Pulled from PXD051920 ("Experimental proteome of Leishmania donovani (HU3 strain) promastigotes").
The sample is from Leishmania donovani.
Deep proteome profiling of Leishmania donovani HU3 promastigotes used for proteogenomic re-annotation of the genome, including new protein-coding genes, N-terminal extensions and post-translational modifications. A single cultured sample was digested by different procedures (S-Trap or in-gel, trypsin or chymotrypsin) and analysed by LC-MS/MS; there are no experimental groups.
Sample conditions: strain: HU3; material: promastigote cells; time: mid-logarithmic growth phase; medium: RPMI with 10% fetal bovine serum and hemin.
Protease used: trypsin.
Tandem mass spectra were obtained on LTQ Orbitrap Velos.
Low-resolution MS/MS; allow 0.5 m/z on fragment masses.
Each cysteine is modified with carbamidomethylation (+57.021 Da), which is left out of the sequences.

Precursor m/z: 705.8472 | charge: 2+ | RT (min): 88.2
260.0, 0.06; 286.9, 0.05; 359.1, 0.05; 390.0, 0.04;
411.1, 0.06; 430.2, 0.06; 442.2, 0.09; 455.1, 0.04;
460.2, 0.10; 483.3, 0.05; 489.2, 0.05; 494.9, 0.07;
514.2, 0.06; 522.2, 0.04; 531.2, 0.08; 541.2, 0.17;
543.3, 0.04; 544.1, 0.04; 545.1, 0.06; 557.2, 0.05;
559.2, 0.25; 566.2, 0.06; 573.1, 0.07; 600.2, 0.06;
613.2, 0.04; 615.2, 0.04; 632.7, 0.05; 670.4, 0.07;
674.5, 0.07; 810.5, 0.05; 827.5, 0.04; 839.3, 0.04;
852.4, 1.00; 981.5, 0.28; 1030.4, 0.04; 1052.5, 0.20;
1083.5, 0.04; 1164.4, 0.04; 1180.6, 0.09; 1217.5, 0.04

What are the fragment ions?
mz,ion
359.1,b3
430.2,b4
531.2,a5
541.2,y4 or b5-18
559.2,b5
852.4,y7
981.5,y8
1030.4,b9
1052.5,y9
1083.5,b10-18
1180.6,y10

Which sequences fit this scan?
VMQAEPTLCAYK
Certainty: 0.99
Also possible: none in contention

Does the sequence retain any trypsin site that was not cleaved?
There are none.

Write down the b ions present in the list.
b3, b4, b5 and b9.

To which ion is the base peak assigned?
It is y7 at m/z 852.4: the last 7 residues (PTLCAYK), charge 1+.